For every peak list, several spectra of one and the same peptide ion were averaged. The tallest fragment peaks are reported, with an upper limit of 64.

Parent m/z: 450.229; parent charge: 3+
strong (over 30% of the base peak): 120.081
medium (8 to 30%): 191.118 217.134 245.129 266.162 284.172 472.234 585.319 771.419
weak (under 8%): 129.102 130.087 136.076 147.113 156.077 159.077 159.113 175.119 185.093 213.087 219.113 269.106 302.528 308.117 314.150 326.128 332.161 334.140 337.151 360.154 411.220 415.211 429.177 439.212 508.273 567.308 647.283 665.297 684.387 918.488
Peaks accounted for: 147.113 -> y1 +K, 284.172 -> y2 +H, 415.211 -> y3 +M, 472.234 -> y4 +G, 585.319 -> y5 +L, 684.387 -> y6 +V, 771.419 -> y7 +S, 918.488 -> y8 +F, 508.273 -> y9²⁺ +P, 219.113 -> b2 +FA, 334.140 -> b3 +D, 665.297 -> b6 +PFS, 129.102 -> y1-H2O, 130.087 -> y1-NH3, 266.162 -> y2-H2O, 647.283 -> b6-H2O, 191.118 -> a2, 185.093 -> internal DP-CO, 213.087 -> internal DP, 217.134 -> internal PF-CO, 245.129 -> internal PF, 269.106 -> internal MH, 314.150 -> internal PFS-H2O, 326.128 -> internal GMH, 332.161 -> internal PFS, 360.154 -> internal DPF, 439.212 -> internal LGMH, 120.081 -> immonium F
Call: FADPFSVLGMHK, almost certain
Theoretical neutral mass: 1347.6645 Da
Bonds covered: 10 of 11
Protein's organism: Escherichia coli
Stretches of unproven order: F1-A2

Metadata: The sample under study is from Escherichia coli. Ions fragmented via HCD.